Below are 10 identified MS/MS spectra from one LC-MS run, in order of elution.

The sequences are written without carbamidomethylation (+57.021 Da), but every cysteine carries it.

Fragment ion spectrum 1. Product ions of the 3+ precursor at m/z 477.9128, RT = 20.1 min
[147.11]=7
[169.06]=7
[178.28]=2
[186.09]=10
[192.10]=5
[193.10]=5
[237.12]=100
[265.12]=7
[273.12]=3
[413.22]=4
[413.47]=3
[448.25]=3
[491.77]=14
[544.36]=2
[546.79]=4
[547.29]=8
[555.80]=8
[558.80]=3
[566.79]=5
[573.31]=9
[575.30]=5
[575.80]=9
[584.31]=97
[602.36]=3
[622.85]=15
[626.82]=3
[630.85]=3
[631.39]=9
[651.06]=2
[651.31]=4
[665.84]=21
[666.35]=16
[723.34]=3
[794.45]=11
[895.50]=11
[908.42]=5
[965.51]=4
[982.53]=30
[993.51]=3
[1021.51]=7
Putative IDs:
1. TYGQSTYSRQIK | confident
Bonds covered: 9 of 11
Marked peaks:
147.11 → y1
186.09 → int(GQ)
237.12 → a2
265.12 → b2
273.12 → int(GQS)
448.25 → y7 2+
491.77 → y8 2+
544.36 → y4
546.79 → y9-H2O 2+
547.29 → y9-NH3 2+
555.80 → y9 2+
575.30 → y10-H2O 2+
575.80 → y10-NH3 2+
584.31 → y10 2+
631.39 → y5
665.84 → y11 2+
794.45 → y6
895.50 → y7
965.51 → y8-NH3
982.53 → y8

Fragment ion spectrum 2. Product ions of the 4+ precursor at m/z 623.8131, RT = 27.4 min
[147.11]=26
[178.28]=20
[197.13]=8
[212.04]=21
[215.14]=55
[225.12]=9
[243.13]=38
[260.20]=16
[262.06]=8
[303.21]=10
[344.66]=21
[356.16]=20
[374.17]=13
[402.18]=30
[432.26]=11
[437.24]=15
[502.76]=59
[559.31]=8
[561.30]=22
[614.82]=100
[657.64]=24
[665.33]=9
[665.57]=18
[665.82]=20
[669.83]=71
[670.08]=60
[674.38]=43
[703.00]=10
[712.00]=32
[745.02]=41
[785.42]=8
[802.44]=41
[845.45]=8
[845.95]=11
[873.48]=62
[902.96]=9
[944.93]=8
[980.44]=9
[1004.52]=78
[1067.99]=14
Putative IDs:
1. RREMDDGLAEGGPQRSNTYVIK | fairly confident
Bonds covered: 6 of 21
Marked peaks:
147.11 → y1
260.20 → y2
344.66 → b5 2+
402.18 → b6 2+
657.64 → b18 3+
712.00 → b19 3+
745.02 → b20 3+
845.45 → y16 2+
845.95 → y16 2+ isotope
902.96 → y17 2+

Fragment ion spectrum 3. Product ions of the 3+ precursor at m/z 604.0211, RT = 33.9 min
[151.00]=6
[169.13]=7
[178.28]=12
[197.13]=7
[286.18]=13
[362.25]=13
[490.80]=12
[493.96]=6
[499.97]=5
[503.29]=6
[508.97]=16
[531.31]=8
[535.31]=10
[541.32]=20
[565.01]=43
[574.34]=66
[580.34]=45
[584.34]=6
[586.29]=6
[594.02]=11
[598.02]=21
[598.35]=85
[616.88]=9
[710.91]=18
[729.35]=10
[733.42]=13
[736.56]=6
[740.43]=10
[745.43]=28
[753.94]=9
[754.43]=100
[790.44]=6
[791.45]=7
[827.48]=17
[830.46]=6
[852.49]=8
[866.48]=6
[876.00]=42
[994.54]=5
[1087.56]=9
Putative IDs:
1. RLIALRQERLMGSPVA | fairly confident
Bonds covered: 4 of 15
Marked peaks:
169.13 → int(PV-CO)
197.13 → int(PV)
286.18 → y3
362.25 → b6 2+
490.80 → b8 2+
598.02 → prec-H2O 3+
598.35 → prec-NH3 3+
616.88 → b10-NH3 2+
710.91 → b12-NH3 2+
753.94 → b13-H2O 2+
754.43 → b13-NH3 2+
827.48 → y15 2+
830.46 → y8
852.49 → b15-NH3 2+
1087.56 → y10

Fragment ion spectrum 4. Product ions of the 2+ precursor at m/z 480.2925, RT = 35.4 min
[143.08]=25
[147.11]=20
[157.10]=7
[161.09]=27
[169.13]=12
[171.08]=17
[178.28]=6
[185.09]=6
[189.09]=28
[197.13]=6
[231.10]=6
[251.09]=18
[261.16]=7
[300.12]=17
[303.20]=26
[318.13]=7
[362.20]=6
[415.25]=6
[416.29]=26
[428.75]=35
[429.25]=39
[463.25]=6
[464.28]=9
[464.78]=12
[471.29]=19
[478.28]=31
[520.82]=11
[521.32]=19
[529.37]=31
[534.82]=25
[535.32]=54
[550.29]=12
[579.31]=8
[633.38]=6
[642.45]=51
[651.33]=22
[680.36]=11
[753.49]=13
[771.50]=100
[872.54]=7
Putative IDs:
1. STELLLGVK | confident
Bonds covered: 7 of 8
Marked peaks:
147.11 → y1
157.10 → int(GV)
161.09 → a2
171.08 → b2-H2O
189.09 → b2
231.10 → int(TE)
300.12 → b3-H2O
303.20 → y3
318.13 → b3
416.29 → y4
471.29 → prec-H2O 2+
529.37 → y5
642.45 → y6
753.49 → y7-H2O
771.50 → y7
872.54 → y8

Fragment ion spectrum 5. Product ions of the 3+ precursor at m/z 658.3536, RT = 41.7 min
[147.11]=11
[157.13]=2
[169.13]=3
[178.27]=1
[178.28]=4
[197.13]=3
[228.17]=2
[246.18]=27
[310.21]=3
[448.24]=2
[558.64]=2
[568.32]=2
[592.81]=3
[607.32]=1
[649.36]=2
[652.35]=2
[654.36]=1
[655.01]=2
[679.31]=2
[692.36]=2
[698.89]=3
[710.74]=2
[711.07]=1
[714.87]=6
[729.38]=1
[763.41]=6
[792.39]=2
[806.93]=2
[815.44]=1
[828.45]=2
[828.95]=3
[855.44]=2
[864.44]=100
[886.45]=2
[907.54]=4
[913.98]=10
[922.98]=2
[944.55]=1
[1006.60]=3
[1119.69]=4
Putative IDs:
1. ALDVCRRAIEIVESDVK | fairly confident
Bonds covered: 8 of 16; Protein match: Cell division control protein 6 homolog (CDC6, Q99741); Protein's organism: Homo sapiens
Marked peaks:
147.11 → y1
157.13 → a2
228.17 → y2-H2O
246.18 → y2
448.24 → y4
558.64 → y14 3+
592.81 → b10 2+
649.36 → b11 2+
652.35 → prec-H2O 3+
698.89 → b12 2+
763.41 → b13 2+
806.93 → b14 2+
828.45 → y14-H2O 2+
828.95 → y14-NH3 2+
855.44 → b15-H2O 2+
864.44 → b15 2+
886.45 → y15-NH3 2+
913.98 → b16 2+

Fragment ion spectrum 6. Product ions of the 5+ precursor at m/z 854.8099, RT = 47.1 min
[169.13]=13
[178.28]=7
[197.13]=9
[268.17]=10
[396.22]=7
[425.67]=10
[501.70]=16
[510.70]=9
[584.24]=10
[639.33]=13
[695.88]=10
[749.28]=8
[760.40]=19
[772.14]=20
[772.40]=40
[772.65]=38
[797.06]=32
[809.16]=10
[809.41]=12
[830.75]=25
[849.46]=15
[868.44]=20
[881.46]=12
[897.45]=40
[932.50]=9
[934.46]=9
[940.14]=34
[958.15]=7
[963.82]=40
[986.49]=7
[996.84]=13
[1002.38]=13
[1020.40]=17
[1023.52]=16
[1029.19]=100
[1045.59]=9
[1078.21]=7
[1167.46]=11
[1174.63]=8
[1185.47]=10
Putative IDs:
1. QESASDMTSTFPVAQSLTPGSMEERIAELNRQSMEARGK | fairly confident
Bonds covered: 10 of 38; Protein match: Spindle and centriole-associated protein 1 (SPICE1, Q8N0Z3); Protein's organism: Homo sapiens
Marked peaks:
169.13 → int(PV-CO)
197.13 → int(PV)
268.17 → int(PVA)
396.22 → int(PVAQ)
749.28 → b7
797.06 → y21 3+
830.75 → y22 3+
868.44 → y23 3+
897.45 → y24 3+
940.14 → y25 3+
963.82 → y26 3+
996.84 → y27 3+
1020.40 → b10-H2O
1029.19 → y28 3+
1078.21 → y29 3+
1167.46 → b11-H2O
1185.47 → b11

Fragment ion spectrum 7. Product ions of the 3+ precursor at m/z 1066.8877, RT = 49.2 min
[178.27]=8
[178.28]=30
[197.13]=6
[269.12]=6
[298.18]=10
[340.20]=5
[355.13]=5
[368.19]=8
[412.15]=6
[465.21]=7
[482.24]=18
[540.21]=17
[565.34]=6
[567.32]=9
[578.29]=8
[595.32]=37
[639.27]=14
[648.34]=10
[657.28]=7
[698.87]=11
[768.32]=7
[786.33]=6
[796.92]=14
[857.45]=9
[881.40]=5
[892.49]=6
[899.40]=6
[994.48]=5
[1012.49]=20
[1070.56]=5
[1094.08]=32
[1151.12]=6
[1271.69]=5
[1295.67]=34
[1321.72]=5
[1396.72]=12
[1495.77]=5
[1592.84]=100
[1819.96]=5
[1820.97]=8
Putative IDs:
1. EEGGGQVELIPNGVNIPVTPQNVYEYVRK | fairly confident
Bonds covered: 11 of 28
Marked peaks:
197.13 → int(PV)
269.12 → int(PNG)
298.18 → int(PVT)
355.13 → b4-H2O
368.19 → int(PNGV)
412.15 → b5-H2O
482.24 → int(PNGVN)
540.21 → b6-H2O
565.34 → y4
595.32 → int(PNGVNI)
639.27 → b7-H2O
648.34 → y10 2+
657.28 → b7
698.87 → y11 2+
768.32 → b8-H2O
786.33 → b8
796.92 → y13 2+
857.45 → y6
881.40 → b9-H2O
899.40 → b9
994.48 → b10-H2O
1012.49 → b10
1070.56 → y8
1094.08 → y19 2+
1271.69 → y22 2+
1295.67 → y10
1396.72 → y11
1592.84 → y13
1819.96 → y15
1820.97 → y15 isotope

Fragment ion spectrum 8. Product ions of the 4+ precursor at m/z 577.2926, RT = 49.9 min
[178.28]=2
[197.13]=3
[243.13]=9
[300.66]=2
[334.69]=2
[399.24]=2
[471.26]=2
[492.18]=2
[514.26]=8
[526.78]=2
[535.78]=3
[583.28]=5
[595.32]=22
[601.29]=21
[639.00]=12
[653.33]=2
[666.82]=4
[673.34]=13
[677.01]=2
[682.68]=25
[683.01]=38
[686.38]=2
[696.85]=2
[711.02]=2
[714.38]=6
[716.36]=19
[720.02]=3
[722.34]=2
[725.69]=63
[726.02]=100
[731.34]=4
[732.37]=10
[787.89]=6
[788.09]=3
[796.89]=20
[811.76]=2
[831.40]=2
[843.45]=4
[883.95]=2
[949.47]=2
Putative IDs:
1. RELDSIEAELTRRVDMMEL | confident
Bonds covered: 10 of 18; Protein match: HAUS augmin-like complex subunit 1 (HAUS1, Q96CS2); Protein's organism: Homo sapiens
Marked peaks:
243.13 → y2-H2O
399.24 → b3
514.26 → b4
583.28 → b5-H2O
595.32 → b15 3+
601.29 → b5
639.00 → b16 3+
682.68 → b17 3+
683.01 → b17 3+ isotope
686.38 → a6
696.85 → y11 2+
714.38 → b6
725.69 → b18 3+
726.02 → b18 3+ isotope
732.37 → y12 2+
787.89 → y13-H2O 2+
796.89 → y13 2+
883.95 → b15-NH3 2+
949.47 → b16-NH3 2+

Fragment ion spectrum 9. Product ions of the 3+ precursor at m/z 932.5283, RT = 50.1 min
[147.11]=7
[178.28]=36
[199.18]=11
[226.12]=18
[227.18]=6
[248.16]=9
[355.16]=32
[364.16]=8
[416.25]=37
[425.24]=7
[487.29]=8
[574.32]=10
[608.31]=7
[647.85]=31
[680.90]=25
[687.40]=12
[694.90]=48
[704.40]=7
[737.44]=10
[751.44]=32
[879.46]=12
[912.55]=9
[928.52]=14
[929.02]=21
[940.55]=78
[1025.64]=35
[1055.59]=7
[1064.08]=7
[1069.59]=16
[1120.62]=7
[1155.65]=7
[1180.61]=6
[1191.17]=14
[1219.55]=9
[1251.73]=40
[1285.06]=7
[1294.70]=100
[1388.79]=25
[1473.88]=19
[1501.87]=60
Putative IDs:
1. IDLTLLSRIPEHLPQEPGVLSAPATK | confident
Bonds covered: 15 of 25; Protein match: AF4/FMR2 family member 3 (AFF3, P51826); Protein's organism: Homo sapiens
Marked peaks:
147.11 → y1
199.18 → int(LL-CO)
226.12 → int(PQ)
227.18 → int(LL)
248.16 → y2
355.16 → int(PQE)
364.16 → int(PEH)
416.25 → y4
425.24 → b4-H2O
487.29 → y5
574.32 → y6
608.31 → int(PQEPGV)
647.85 → y13 2+
687.40 → y7
694.90 → b12 2+
704.40 → y14 2+
751.44 → b13 2+
912.55 → b8
928.52 → b16 2+
929.02 → b16 2+ isotope
940.55 → y10
1025.64 → b9
1064.08 → y20 2+
1069.59 → y11
1120.62 → y21 2+
1251.73 → b11
1294.70 → y13
1388.79 → b12
1473.88 → a13
1501.87 → b13

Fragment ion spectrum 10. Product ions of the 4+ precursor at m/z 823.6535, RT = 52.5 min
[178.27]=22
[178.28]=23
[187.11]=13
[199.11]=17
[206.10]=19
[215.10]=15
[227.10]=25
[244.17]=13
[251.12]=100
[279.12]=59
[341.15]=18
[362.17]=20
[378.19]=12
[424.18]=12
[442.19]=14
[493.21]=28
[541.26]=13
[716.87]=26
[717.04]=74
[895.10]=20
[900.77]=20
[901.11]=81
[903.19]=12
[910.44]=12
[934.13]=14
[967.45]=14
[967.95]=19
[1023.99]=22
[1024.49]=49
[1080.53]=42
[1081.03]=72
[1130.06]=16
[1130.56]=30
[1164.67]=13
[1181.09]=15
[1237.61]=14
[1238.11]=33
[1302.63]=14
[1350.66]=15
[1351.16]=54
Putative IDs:
1. MFVDVPENTVILDEMTLRHMVQDCTAVK | fairly confident
Bonds covered: 9 of 27; Protein match: Serine-rich coiled-coil domain-containing protein 2 (CCSER2, Q9H7U1); Protein's organism: Homo sapiens
Marked peaks:
251.12 → a2
279.12 → b2
341.15 → int(PEN)
362.17 → int(FVD)
378.19 → b3
442.19 → int(PENT)
493.21 → b4
541.26 → int(PENTV)
900.77 → y23 3+
967.45 → y16 2+
967.95 → y16 2+ isotope
1023.99 → y17 2+
1024.49 → y17 2+ isotope
1080.53 → y18 2+
1081.03 → y18 2+ isotope
1130.06 → y19 2+
1130.56 → y19 2+ isotope
1237.61 → y21 2+
1238.11 → y21 2+ isotope
1350.66 → y23 2+

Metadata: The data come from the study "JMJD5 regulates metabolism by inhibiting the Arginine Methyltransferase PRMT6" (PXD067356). Species listed for the study: Homo sapiens and Mus musculus. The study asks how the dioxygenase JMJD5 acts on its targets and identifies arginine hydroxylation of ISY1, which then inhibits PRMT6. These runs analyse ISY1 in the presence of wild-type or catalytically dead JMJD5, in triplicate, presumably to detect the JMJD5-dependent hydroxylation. Conditions of this sample: genotype: JMJD5 wild type. The protease here was trypsin. Measured on Orbitrap Fusion Lumos (HCD).